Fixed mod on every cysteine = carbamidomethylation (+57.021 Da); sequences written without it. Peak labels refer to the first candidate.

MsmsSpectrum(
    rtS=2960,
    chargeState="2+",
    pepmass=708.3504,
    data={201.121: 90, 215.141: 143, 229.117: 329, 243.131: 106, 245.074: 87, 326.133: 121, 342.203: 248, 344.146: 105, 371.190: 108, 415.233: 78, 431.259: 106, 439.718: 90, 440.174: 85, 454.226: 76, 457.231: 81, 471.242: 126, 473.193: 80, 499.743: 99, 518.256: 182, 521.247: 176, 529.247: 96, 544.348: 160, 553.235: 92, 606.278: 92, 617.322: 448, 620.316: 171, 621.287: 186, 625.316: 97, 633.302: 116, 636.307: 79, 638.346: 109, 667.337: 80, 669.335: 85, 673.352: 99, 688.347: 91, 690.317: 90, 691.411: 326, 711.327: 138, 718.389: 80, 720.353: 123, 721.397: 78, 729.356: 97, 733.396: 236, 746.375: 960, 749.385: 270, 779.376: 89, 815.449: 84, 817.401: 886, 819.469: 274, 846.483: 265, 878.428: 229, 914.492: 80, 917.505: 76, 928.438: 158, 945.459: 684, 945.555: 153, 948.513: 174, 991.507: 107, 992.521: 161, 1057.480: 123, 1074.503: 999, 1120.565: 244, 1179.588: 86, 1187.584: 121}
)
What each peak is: y9 1074.503; y7 817.401; y8 945.459; y5 617.322; b2 229.117; b3 342.203; y4 518.256; y8-NH3 928.438; b4 471.242; y9-NH3 1057.480; y10 1187.584; EVD-H2O internal 326.133; IEQ internal 371.190; IE internal 243.131; EVD internal 344.146; y9-NH3^2 529.247; a2 201.121; EVEV internal 457.231
Call: DLIEQAEVEVDR (0.99)
Mods: none | Calculated monoisotopic mass: 1414.6940 Da | Bonds covered: 6 of 11 | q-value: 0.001

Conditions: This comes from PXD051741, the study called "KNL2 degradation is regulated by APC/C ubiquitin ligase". organism=Arabidopsis thaliana. Sample details: extract: IgG bead affinity purification, in-gel tryptic digest. Protease: trypsin. Instrument of acquisition: maXis.